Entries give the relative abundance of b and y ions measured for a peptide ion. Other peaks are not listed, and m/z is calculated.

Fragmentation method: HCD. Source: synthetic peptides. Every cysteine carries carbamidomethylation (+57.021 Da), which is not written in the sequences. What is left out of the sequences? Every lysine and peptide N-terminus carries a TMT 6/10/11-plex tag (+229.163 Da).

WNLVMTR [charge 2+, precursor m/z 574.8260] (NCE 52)
175.119 ... 0.610 = y1+ / 276.167 ... 0.100 = y2+ / 310.183 ... 0.040 = y5++ / 407.207 ... 0.080 = y3+ / 416.250 ... 0.310 = b1+
506.276 ... 0.050 = y4+ / 530.292 ... 1.000 = b2+ / 619.360 ... 0.020 = y5+ / 643.377 ... 0.260 = b3+ / 733.403 ... 0.020 = y6+
742.445 ... 0.040 = b4+

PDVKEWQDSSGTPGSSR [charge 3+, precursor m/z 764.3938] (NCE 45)
175.119 ... 0.800 = y1+ / 262.151 ... 0.120 = y2+ / 349.183 ... 0.050 = y3+ / 406.204 ... 0.060 = y4+ / 442.250 ... 1.000 = b2+
449.792 ... 0.120 = b4++ / 503.257 ... 0.450 = y5+ / 514.313 ... 0.200 = b5++ / 541.318 ... 0.170 = b3+ / 604.305 ... 0.050 = y6+
607.353 ... 0.080 = b6++ / 661.326 ... 0.110 = y7+ / 671.382 ... 0.080 = b7++ / 728.895 ... 0.150 = b8++ / 748.358 ... 0.150 = y8+
835.390 ... 0.700 = y9+ / 844.438 ... 0.070 = b11++ / 950.417 ... 0.130 = y10+ / 1078.476 ... 0.060 = y11+ / 1264.555 ... 0.120 = y12+
1393.598 ... 0.050 = y13+

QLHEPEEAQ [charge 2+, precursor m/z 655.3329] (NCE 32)
147.076 ... 0.240 = y1+ / 218.114 ... 0.140 = y2+ / 347.156 ... 0.040 = y3+ / 358.229 ... 0.090 = b1+ / 369.211 ... 0.230 = b4++
417.737 ... 0.130 = b5++ / 471.313 ... 0.150 = b2+ / 482.258 ... 0.390 = b6++ / 546.780 ... 0.910 = b7++ / 573.251 ... 0.350 = y5+
582.298 ... 0.660 = b8++ / 608.372 ... 0.300 = b3+ / 702.294 ... 0.020 = y6+ / 737.414 ... 1.000 = b4+ / 952.437 ... 0.010 = y8+
963.510 ... 0.060 = b6+ / 1092.552 ... 0.090 = b7+ / 1163.589 ... 0.040 = b8+

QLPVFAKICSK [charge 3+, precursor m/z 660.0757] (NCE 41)
120.081 ... 0.040 = imm F / 358.229 ... 1.000 = b1+ / 376.276 ... 0.110 = y1+ / 463.308 ... 0.120 = y2+ / 471.313 ... 0.500 = b2+
547.344 ... 0.060 = y5++ / 568.366 ... 0.040 = b3+ / 582.862 ... 0.080 = y6++ / 621.902 ... 0.120 = b7++ / 623.338 ... 0.290 = y3+
656.397 ... 0.160 = y7++ / 667.434 ... 0.100 = b4+ / 678.444 ... 0.030 = b8++ / 705.931 ... 0.040 = y8++ / 736.422 ... 0.210 = y4+
754.457 ... 0.490 = y9++ / 758.460 ... 0.020 = b9++ / 801.976 ... 0.010 = b10++ / 810.999 ... 0.180 = y10++ / 814.502 ... 0.070 = b5+
1093.680 ... 0.060 = y5+ / 1164.718 ... 0.070 = y6+ / 1311.786 ... 0.050 = y7+ / 1410.854 ... 0.020 = y8+ / 1507.907 ... 0.060 = y9+

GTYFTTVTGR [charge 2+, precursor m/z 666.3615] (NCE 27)
175.119 ... 1.000 = y1+ / 232.140 ... 0.255 = y2+ / 287.192 ... 0.553 = b1+ / 333.188 ... 0.234 = y3+ / 388.239 ... 0.542 = b2+
391.214 ... 0.181 = y7++ / 432.257 ... 0.149 = y4+ / 533.304 ... 0.192 = y5+ / 551.303 ... 0.681 = b3+ / 634.352 ... 0.287 = y6+
698.371 ... 0.426 = b4+ / 781.420 ... 0.330 = y7+ / 799.419 ... 0.234 = b5+ / 900.466 ... 0.447 = b6+ / 944.484 ... 0.202 = y8+
999.535 ... 0.330 = b7+ / 1045.531 ... 0.138 = y9+ / 1100.583 ... 0.138 = b8+ / 1157.604 ... 0.138 = b9+

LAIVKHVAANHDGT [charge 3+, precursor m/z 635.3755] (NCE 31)
120.066 ... 0.023 = y1+ / 343.254 ... 0.136 = b1+ / 414.291 ... 0.068 = b2+ / 429.173 ... 0.318 = y4+ / 492.355 ... 0.296 = b5++
527.375 ... 0.091 = b3+ / 543.216 ... 0.114 = y5+ / 560.884 ... 0.614 = b6++ / 610.418 ... 0.773 = b7++ / 614.253 ... 0.091 = y6+
626.444 ... 0.045 = b4+ / 645.937 ... 0.523 = b8++ / 681.455 ... 0.454 = b9++ / 685.290 ... 0.136 = y7+ / 738.477 ... 1.000 = b10++
781.436 ... 0.045 = y13++ / 784.358 ... 0.023 = y8+ / 807.006 ... 0.068 = b11++ / 921.417 ... 0.045 = y9+

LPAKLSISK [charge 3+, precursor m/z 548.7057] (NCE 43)
343.254 ... 0.780 = b1+ / 376.276 ... 0.190 = y1+ / 434.805 ... 0.150 = b4++ / 440.307 ... 0.030 = b2+ / 463.308 ... 0.380 = y2+
491.347 ... 0.060 = b5++ / 511.344 ... 0.040 = b3+ / 534.863 ... 0.120 = b6++ / 567.387 ... 0.100 = y6++ / 576.392 ... 0.140 = y3+
591.405 ... 0.030 = b7++ / 602.905 ... 0.100 = y7++ / 634.921 ... 0.020 = b8++ / 651.431 ... 1.000 = y8++ / 663.424 ... 0.330 = y4+
776.508 ... 0.170 = y5+ / 868.602 ... 0.020 = b4+ / 1068.718 ... 0.010 = b6+

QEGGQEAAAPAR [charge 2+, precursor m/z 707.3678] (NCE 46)
175.119 ... 1.000 = y1+ / 343.209 ... 0.310 = y3+ / 358.229 ... 0.620 = b1+ / 414.246 ... 0.220 = y4+ / 485.283 ... 0.100 = y5+
487.271 ... 0.310 = b2+ / 544.293 ... 0.250 = b3+ / 556.320 ... 0.290 = y6+ / 601.314 ... 0.280 = b4+ / 729.373 ... 0.560 = b5+
858.415 ... 0.630 = b6+ / 927.464 ... 0.230 = y10+ / 929.453 ... 0.470 = b7+ / 1000.490 ... 0.200 = b8+ / 1056.507 ... 0.140 = y11+